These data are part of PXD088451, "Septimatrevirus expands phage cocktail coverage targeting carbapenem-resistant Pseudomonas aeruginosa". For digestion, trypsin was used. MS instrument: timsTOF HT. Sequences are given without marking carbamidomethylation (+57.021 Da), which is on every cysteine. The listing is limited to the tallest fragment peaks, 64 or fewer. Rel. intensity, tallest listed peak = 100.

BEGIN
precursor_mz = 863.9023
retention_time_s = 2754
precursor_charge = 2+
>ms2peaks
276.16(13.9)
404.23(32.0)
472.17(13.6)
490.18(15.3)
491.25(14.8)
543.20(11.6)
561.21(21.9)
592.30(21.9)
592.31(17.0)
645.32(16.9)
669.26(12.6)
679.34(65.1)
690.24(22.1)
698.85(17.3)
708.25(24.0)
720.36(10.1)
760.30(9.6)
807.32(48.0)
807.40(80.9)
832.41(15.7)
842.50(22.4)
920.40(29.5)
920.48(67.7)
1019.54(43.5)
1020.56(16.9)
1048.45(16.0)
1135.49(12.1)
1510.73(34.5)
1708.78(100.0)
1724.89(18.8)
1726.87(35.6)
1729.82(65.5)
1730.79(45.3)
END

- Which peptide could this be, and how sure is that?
  SEDSAAM[+15.9949]VIQSTSGATR
Confidence: 99%

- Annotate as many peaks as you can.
  276.16 [y2]; 404.23 [y4]; 491.25 [y5]; 592.30 [y6]; 679.34 [y7]; 807.40 [y8]; 920.48 [y9]; 1019.54 [y10]; 1510.73 [y15]; 490.18 [b5]; 561.21 [b6]; 708.25 [b7]; 807.32 [b8]; 920.40 [b9]; 1048.45 [b10]; 1135.49 [b11]; 472.17 [b5-H2O]; 543.20 [b6-H2O]; 690.24 [b7-H2O]

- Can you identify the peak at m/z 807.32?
  mz=807.32; ion=b8; description=the first 8 residues (SEDSAAMV), charge 1+

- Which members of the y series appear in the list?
  y2, y4, y5, y6, y7, y8, y9, y10 and y15.

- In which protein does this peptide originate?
  Baseplate (A0A6M4B767, Pseudomonas phage), residues 142 to 158.

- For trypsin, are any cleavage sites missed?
  No site was missed.